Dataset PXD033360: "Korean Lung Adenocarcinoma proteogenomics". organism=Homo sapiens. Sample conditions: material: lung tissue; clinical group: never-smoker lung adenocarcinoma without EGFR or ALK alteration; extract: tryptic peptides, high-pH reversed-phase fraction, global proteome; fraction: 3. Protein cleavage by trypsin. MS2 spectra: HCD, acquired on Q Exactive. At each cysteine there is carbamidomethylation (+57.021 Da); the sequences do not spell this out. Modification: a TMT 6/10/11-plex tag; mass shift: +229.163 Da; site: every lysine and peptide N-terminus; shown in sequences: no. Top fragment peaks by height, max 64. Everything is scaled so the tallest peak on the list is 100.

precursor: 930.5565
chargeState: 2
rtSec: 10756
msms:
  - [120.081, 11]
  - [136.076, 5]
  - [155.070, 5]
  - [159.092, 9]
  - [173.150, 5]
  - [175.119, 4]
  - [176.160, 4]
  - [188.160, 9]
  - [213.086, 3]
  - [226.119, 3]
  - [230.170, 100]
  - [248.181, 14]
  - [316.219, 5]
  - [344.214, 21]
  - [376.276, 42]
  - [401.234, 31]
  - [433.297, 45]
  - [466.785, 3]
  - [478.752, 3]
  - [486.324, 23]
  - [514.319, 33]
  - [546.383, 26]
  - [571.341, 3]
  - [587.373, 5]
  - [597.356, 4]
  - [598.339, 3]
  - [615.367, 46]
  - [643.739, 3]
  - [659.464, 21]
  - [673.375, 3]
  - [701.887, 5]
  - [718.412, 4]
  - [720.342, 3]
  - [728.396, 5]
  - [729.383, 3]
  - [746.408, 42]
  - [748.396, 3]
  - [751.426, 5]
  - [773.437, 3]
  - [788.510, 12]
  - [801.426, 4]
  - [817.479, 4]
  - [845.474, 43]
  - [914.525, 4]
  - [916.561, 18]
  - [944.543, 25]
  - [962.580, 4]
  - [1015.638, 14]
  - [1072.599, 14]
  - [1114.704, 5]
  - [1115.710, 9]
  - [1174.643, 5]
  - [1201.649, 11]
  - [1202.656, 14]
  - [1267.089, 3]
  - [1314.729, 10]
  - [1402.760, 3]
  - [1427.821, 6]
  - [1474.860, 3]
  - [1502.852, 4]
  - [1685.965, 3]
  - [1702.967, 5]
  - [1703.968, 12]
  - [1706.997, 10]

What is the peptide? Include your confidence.
NGLTMVVQELLGK (confidence 99%)

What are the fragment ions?
- 230.170: whole tag
- 316.219: a1
- 344.214: b1
- 376.276: y1
- 401.234: b2
- 433.297: y2
- 486.324: a3
- 514.319: b3
- 546.383: y3
- 587.373: a4
- 597.356: b4-H2O
- 598.339: b4-NH3
- 615.367: b4
- 659.464: y4
- 718.412: a5
- 728.396: b5-H2O
- 729.383: b5-NH3
- 746.408: b5
- 788.510: y5
- 817.479: a6
- 845.474: b6
- 916.561: y6
- 944.543: b7
- 1015.638: y7
- 1072.599: b8
- 1114.704: y8
- 1201.649: b9
- 1202.656: b9 M+1
- 1314.729: b10
- 1427.821: b11

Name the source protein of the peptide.
Serine/threonine-protein phosphatase 6 regulatory ankyrin repeat subunit A (ANKRD28, O15084), residues 936 to 948.

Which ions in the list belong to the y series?
y1, y2, y3, y4, y5, y6, y7 and y8.

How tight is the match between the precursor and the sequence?
Using the theoretical m/z of 930.5551, one obtains an error of +1.5 ppm.

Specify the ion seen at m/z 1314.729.
At m/z 1314.729 the ion is b10, which denotes the first 10 residues (NGLTMVVQEL), charge 1+.